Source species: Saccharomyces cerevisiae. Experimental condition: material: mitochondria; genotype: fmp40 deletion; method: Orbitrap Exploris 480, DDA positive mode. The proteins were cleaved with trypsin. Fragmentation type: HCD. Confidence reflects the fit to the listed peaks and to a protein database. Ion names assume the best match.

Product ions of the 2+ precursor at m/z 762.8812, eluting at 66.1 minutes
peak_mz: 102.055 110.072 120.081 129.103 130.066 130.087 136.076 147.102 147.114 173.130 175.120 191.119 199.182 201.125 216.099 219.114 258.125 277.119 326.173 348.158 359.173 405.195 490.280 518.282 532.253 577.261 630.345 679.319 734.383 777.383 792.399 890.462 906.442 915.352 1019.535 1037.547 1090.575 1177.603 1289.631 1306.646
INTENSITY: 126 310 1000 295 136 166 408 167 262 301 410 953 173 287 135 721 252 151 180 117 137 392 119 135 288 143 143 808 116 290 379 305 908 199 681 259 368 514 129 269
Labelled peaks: 175.120 (y1) | 532.253 (y4) | 679.319 (y5) | 792.399 (y6) | 906.442 (y7) | 1019.535 (y8) | 1090.575 (y9) | 1177.603 (y10) | 1306.646 (y11) | 219.114 (b2) | 348.158 (b3) | 1289.631 (y11-NH3) | 191.119 (a2) | 277.119 (internal FE) | 102.055 (imm. E) | 120.081 (imm. F)
Peptide call: AFESALNIFNQDR
How sure: near certain
PTMs: none
Elemental formula: C67H101N19O22
Monoisotopic mass: 1523.7369 Da
Precursor mass error: +7.2 ppm
Backbone bonds with an ion: 9 of 12
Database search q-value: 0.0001
Protein's organism: Saccharomyces cerevisiae